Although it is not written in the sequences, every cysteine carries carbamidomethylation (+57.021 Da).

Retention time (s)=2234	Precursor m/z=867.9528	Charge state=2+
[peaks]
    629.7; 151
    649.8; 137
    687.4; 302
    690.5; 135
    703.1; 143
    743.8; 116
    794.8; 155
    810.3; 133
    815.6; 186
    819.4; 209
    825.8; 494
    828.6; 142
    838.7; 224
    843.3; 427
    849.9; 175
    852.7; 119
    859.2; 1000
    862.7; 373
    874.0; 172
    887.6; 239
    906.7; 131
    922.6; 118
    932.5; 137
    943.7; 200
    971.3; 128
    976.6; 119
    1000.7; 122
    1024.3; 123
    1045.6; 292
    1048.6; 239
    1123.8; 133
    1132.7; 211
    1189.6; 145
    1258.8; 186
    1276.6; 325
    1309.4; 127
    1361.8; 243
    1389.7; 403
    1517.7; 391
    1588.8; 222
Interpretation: RVQSTDSLGTSGSLQAK
Confidence: 99%
Alternatives: none found
Calculated monoisotopic mass: 1733.8908 Da
Precursor mass error: +0.1 ppm
Bond coverage: 9 of 16
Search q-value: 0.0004
Species: Pogona vitticeps
Neutral mass: 1733.891 Da
Residues the ladder does not order: R1-D6, S7-L8, G9-T10
Assignments: b6+ at 687.4, y7+ at 690.5, precursor-H2O++ at 859.2, b8+ at 887.6, b10+ at 1045.6, y11+ at 1048.6, b11+ at 1132.7, b12+ at 1189.6, b13+ at 1276.6, a14+ at 1361.8, b14+ at 1389.7, b15+ at 1517.7, b16+ at 1588.8

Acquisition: This sample is of Pogona vitticeps origin. Digested with trypsin. Instrument = Orbitrap Fusion Lumos. Fragment masses are of low resolution, good to about 0.5 m/z.